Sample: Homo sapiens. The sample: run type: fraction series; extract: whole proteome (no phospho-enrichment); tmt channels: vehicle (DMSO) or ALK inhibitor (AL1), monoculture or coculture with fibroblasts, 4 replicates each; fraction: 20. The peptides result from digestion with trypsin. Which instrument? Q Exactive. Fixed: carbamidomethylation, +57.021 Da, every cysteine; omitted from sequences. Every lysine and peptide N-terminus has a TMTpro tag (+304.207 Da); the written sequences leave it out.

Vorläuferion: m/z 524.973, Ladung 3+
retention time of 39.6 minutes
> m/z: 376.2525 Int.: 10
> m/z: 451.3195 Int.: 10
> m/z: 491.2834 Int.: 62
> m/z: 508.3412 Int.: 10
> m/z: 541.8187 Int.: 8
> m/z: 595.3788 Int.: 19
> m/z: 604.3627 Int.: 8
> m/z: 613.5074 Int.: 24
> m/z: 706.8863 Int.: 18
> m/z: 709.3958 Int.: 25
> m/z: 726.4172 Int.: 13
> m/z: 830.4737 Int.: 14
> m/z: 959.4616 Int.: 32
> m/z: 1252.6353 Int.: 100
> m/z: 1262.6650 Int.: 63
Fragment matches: b1 at 376.25, y1 at 451.32, b2 at 491.28, y2 at 508.34, y7++ at 541.82, y3 at 595.38, b3 at 604.36, y4-NH3 at 709.40, y4 at 726.42, b5-NH3 at 830.47
Candidate: ADLSRMSGK [almost certain, 99%]
Modifications: only the fixed ones | Formula: C54[13C]14H119N15[15N]4O20S | Monoisotopic mass: 1571.8951 Da | Backbone bonds with an ion: 7 of 8 | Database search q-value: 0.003 | Organism: Homo sapiens | Observed mass: 1571.897 Da